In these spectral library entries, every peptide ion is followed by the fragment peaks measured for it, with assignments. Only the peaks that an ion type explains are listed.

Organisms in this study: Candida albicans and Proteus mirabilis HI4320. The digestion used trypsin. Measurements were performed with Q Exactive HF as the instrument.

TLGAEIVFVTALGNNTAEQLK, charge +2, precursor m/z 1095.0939
120.081 61 immonium F
129.066 22 int(GA)
187.144 60 a2
197.128 33 b2-18
201.124 29 int(VT)
215.139 48 b2
242.149 37 int(QL)
258.109 70 int(EQ)
260.198 27 y2
272.160 50 b3
325.185 29 b4-18
343.200 78 b4
370.243 22 y3-18
371.235 26 y3-17
454.231 100 b5-18
472.239 82 b5
499.284 24 y4-18
517.295 37 y4
557.332 32 a6
567.315 59 b6-18
571.306 29 y5-17
585.321 50 b6
588.336 34 y5
666.384 23 b7-18
684.393 26 b7
689.383 31 y6
803.425 36 y7
900.437 22 y8-17
917.476 26 y8
974.487 83 y9
1087.564 38 y10
1158.612 28 y11
1159.611 31 y11 iso1
1259.668 58 y12
1358.702 40 y13
1505.782 46 y14
How sure: 0.99

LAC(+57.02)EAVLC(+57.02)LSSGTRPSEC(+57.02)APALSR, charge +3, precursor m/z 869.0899
133.043 57 immonium C(cam)
157.133 23 a2
169.097 5 int(AP)
175.119 29 y1
185.128 20 b2
201.087 8 int(EA)
232.075 20 int(AC(+57.02))
245.125 5 y2-17
246.127 10 int(LC(+57.02)-28)
262.085 16 int(C(+57.02)E-28)
262.152 6 y2
274.122 15 int(LC(+57.02))
282.181 5 int(PAL)
284.197 8 int(AVL)
290.080 49 int(C(+57.02)E)
300.158 8 int(EAV)
343.105 7 int(AC(+57.02)E-18)
345.158 25 b3
358.208 5 y3-17
361.117 100 int(AC(+57.02)E)
373.191 5 int(VLC(+57.02))
375.234 5 y3
460.187 12 int(C(+57.02)EAV)
474.199 12 b4
517.245 6 a5
526.299 7 y5-17
543.325 15 y5
545.237 14 b5
614.361 5 y6
644.305 10 b6
701.351 8 y13^2
744.861 8 y14^2
774.393 14 y7
788.378 21 y15^2
844.921 23 y16^2
924.937 54 y17^2
972.464 5 y9-18
973.475 5 y9-18 iso1
981.480 74 y18^2
1031.013 31 y19^2
1066.531 29 y20^2
1087.518 35 y10
1131.057 13 y21^2
1211.063 7 y22^2
How sure: 0.99

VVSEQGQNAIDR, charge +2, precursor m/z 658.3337
158.092 8 y1-17
171.149 100 a2
175.119 74 y1
186.088 5 int(QG)
187.108 5 int(VS)
189.087 19 int(SE-28)
199.072 5 int(SE-18)
199.144 43 b2
217.082 19 int(SE)
240.097 6 int(EQ-18)
258.109 4 int(EQ)
268.166 7 b3-18
273.121 4 y2-17
286.177 10 b3
290.146 19 y2
314.147 5 int(QGQ)
345.140 8 int(SEQ)
371.170 3 int(GQNA)
397.209 5 b4-18
402.163 3 int(SEQG)
403.230 15 y3
442.225 4 y8-18^2
474.268 15 y4
571.282 7 y5-17
588.309 21 y5
716.372 9 y6
756.367 6 y7-17
773.390 60 y7
883.440 3 y8-18
884.426 19 y8-17
901.449 30 y8
1030.491 12 y9
1099.517 4 y10-18
1100.496 9 y10-17
1117.525 64 y10
How sure: 0.99

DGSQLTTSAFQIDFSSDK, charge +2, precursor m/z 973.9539
120.081 59 immonium F
129.102 25 y1-18
130.086 20 y1-17
145.061 29 a2
147.113 29 y1
173.056 70 b2
197.129 29 int(LT-18)
214.156 21 int(QL-28)
215.138 18 int(LT)
235.108 20 int(FS)
242.077 82 b3-18
242.149 19 int(QL)
260.088 40 b3
262.139 16 y2
273.120 19 int(GSQ)
276.135 36 int(FQ)
349.171 31 y3
357.176 28 int(QID)
370.135 72 b4-18
388.146 36 b4
436.203 66 y4
501.231 20 b5
504.243 19 int(FQID)
583.271 97 y5
698.297 100 y6
811.381 54 y7
922.411 28 y8-17
939.437 26 y8
1086.503 30 y9
1157.545 15 y10
1158.546 16 y10 iso1
1244.590 22 y11
1345.623 18 y12
1346.625 22 b13-18
1446.665 23 y13
1447.677 26 y13 iso1
How sure: 0.99